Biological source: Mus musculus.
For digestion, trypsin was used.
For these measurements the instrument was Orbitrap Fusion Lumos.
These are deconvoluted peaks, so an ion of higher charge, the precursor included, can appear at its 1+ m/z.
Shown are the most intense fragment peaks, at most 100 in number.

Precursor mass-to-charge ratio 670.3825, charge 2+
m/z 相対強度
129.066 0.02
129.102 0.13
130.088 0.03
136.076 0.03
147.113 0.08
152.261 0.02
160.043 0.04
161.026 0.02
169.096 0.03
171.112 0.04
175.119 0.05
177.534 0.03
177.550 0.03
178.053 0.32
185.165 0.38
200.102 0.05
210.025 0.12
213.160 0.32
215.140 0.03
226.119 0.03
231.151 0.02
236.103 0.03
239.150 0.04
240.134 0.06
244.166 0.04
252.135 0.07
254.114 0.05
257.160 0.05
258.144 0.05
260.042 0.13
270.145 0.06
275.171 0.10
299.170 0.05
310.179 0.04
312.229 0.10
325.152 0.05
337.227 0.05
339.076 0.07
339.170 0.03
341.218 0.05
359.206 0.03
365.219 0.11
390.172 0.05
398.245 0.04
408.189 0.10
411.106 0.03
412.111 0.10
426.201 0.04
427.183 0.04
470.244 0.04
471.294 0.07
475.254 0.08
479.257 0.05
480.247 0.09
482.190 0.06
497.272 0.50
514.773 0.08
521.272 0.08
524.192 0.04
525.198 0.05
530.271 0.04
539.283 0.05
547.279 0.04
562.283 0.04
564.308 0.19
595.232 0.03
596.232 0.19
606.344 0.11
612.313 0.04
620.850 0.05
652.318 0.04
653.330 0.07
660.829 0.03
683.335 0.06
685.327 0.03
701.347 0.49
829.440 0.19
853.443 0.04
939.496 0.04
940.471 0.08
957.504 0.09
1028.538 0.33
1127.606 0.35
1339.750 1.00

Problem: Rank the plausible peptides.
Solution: VIVAQKPEAEQK
Confidence: 99%

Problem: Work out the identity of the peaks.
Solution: 129.102 (y1-H2O), 130.088 (y1-NH3), 147.113 (y1), 185.165 (a2), 213.160 (b2), 257.160 (y2-H2O), 258.144 (y2-NH3), 275.171 (y2), 299.170 (int(VAQ)), 312.229 (b3), 427.183 (int(PEAE)), 470.244 (y8-H2O++), 475.254 (y4), 479.257 (y8++), 514.773 (y9++), 564.308 (y10++), 620.850 (y11++), 683.335 (y6-H2O), 701.347 (y6), 829.440 (y7), 939.496 (y8-H2O), 940.471 (y8-NH3), 957.504 (y8), 1028.538 (y9), 1127.606 (y10)

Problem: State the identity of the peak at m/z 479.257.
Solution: You are looking at y8++ at m/z 479.257, which corresponds to the last 8 residues (QKPEAEQK), charge 2+.

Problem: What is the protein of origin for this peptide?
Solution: Pre-mRNA-splicing factor CWC22 homolog (Cwc22, Q8C5N3), residues 652 to 663 (shared; other genes: 3).

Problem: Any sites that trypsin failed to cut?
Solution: Missed sites: 0.